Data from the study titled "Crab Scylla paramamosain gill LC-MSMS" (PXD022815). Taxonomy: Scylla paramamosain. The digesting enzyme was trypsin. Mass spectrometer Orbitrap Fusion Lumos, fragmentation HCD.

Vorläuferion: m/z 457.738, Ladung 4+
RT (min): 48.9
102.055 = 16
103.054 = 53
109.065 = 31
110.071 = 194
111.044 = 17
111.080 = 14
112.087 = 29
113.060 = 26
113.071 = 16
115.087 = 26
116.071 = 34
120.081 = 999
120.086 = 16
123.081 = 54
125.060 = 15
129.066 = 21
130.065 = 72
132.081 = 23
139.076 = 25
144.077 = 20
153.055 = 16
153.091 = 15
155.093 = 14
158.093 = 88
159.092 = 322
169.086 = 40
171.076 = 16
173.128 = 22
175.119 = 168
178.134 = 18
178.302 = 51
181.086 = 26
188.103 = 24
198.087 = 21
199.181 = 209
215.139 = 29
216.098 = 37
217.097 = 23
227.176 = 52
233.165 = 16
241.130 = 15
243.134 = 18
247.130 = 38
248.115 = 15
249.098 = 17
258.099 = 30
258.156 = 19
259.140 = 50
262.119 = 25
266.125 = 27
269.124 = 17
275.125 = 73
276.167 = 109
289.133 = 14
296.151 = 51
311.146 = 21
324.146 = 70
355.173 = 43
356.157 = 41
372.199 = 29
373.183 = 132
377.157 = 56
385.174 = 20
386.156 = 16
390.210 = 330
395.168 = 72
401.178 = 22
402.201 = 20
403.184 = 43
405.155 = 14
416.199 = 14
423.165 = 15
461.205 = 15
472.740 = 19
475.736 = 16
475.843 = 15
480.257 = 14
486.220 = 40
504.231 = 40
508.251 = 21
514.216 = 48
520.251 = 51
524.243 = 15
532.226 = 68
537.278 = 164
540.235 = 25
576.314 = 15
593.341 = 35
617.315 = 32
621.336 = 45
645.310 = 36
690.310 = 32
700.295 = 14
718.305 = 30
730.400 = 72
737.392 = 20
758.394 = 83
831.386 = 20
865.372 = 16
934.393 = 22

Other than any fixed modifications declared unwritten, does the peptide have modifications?
No, none to report.

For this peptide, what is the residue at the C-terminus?
R, arginine.

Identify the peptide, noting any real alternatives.
LLEQHHWFSLFNTR, almost certain

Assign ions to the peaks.
120.081 (F immonium); 390.210 (y3+); 159.092 (W immonium); 199.181 (a2+); 110.071 (H immonium); 175.119 (y1+); 537.278 (y4+); 373.183 (y3-NH3+); 276.167 (y2+); 158.093 (y1-NH3+); 758.394 (b6+); 275.125 (internal-HH); 395.168 (internal-EQH); 730.400 (a6+); 324.146 (internal-HW); 532.226 (internal-EQHH); 377.157 (internal-EQH-H2O); 227.176 (b2+); 296.151 (internal-HW-CO); 520.251 (y4-NH3+); 259.140 (y2-NH3+); 621.336 (b5+); 403.184 (internal-QHH); 247.130 (internal-HH-CO); 216.098 (internal-NT); 593.341 (a5+); 372.199 (y3-H2O+); 112.087 (R-NH3 immonium); 215.139 (internal-LE-CO); 266.125 (internal-QH); 262.119 (internal-FN); 188.103 (internal-NT-CO); 198.087 (internal-NT-H2O); 508.251 (internal-LEQH); 737.392 (y6+); 258.156 (y2-H2O+); 472.740 (b7++); 243.134 (internal-LE); 102.055 (E immonium); 461.205 (internal-HHW)

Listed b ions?
b2, b5, b6 and b7.

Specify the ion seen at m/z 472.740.
m/z 472.740 is b7++: the first 7 residues (LLEQHHW), charge 2+.

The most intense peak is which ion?
The peak at m/z 120.081 belongs to F immonium, i.e. the immonium ion of phenylalanine.

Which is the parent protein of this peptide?
Tyrosinase copper-binding domain-containing protein (O3P69_004988, A0AAW0UDF1), residues 81 to 94; the same sequence is also encoded elsewhere (other genes: 3).